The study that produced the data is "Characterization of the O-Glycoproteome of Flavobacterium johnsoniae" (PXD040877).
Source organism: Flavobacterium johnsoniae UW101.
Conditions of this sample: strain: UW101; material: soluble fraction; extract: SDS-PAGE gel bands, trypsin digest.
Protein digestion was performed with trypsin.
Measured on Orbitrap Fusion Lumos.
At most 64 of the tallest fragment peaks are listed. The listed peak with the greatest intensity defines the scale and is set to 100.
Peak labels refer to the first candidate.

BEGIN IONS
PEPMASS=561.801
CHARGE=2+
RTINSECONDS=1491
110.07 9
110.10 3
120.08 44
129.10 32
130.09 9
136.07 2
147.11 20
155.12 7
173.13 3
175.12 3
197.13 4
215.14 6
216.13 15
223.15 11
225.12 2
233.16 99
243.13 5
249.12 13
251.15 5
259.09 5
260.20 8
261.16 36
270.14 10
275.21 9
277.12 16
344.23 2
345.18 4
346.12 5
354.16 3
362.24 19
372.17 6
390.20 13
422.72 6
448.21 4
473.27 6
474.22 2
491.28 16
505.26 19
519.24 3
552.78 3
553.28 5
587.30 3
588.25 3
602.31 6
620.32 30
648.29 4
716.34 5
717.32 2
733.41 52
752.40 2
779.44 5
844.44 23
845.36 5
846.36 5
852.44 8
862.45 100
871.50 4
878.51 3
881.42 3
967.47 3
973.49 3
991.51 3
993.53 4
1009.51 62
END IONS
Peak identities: 862.45 [y7], 233.16 [a2], 1009.51 [y8], 733.41 [y6], 120.08 [imm(F)], 261.16 [b2], 129.10 [y1-H2O], 620.32 [y5], 844.44 [y7-H2O], 147.11 [y1], 362.24 [y3], 505.26 [y8(2+)], 491.28 [y4], 277.12 [FE internal], 216.13 [SK internal], 390.20 [b3], 249.12 [FE-CO internal], 130.09 [y1-NH3], 275.21 [y2], 602.31 [y5-H2O], 422.72 [y7-H2O(2+)], 215.14 [EI-CO internal], 473.27 [y4-H2O], 372.17 [EIE internal], 243.13 [EI internal], 259.09 [EE internal], 346.12 [EES internal], 345.18 [ESK internal], 519.24 [FEIE internal], 354.16 [EIE-H2O internal], 991.51 [y8-H2O], 474.22 [EESK internal], 344.23 [y3-H2O], 225.12 [EI-H2O internal]
Plausible peptides:
#1 IFEIEESKK | secure, 99%
Theoretical neutral mass: 1121.5968 Da
Bonds covered: 8 of 8
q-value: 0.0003
Protein match: DUF1877 family protein (Fjoh_4161, A5FC93)
Residues: 30-38
Protein's organism: Flavobacterium johnsoniae
Neutral mass: 1121.587 Da
Residues whose order the peaks leave open: none